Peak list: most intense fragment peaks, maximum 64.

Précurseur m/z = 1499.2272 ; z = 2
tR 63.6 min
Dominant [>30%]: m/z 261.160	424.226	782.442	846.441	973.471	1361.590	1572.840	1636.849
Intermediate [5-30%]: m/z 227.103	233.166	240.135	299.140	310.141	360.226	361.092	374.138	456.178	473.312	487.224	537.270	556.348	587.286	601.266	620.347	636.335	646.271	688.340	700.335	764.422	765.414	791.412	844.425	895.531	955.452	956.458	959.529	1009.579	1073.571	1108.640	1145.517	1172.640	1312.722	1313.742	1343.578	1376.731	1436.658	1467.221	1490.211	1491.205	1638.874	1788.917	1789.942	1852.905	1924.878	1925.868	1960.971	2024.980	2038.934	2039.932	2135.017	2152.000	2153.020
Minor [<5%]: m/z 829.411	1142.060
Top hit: LFYYEKEGDSEPYGFVNLPEM[Oxidation]INVK
P(correct): 99%
Mods: oxidation on M21
Elemental formula: C139H201N29O43S
Theoretical neutral mass: 2996.4154 Da
Matched intensity: 83%
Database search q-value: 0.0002
From protein: PH domain-containing protein DDB_G0275795 (DDB_G0275795, Q1ZXL0)
Marked peaks: int EP (227.10) | a(2) (233.17) | b(2) (261.16) | y(3) (360.23) | int PEM[Oxidation] (374.14) | b(3) (424.23) | int YYE (456.18) | y(4) (473.31) | int LPEM[Oxidation] (487.22) | y(5)-64 (556.35) | b(4) (587.29) | int PEM[Oxidation]IN (601.27) | y(5) (620.35) | int PEM[Oxidation]INV (700.34) | y(7)-64 (782.44) | y(7)-17 (829.41) | b(6) (844.43) | y(7) (846.44) | y(8)-64 (895.53) | b(7)-18 (955.45) | b(7)-17 (956.46) | y(8) (959.53) | b(7) (973.47) | y(9)-64 (1009.58) | y(9) (1073.57) | y(10)-64 (1108.64) | b(9) (1145.52) | y(10) (1172.64) | b(11)-18 (1343.58) | b(11) (1361.59) | y(12) (1376.73) | precursor-64^2+ (1467.22) | precursor-18^2+ (1490.21) | y(14)-64 (1572.84) | y(14) (1636.85) | y(16)-64 (1788.92) | y(16) (1852.91) | b(16) (1924.88) | b(16) M+1 (1925.87) | y(18)-64 (1960.97) | y(18) (2024.98) | b(17) (2038.93) | b(17) M+1 (2039.93) | b(18) (2152.00) | b(18) M+1 (2153.02)

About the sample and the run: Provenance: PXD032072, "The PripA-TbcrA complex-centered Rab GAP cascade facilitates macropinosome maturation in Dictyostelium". The sample comes from Dictyostelium discoideum. The proteins were cleaved with trypsin. Data were collected with HCD fragmentation on Q Exactive.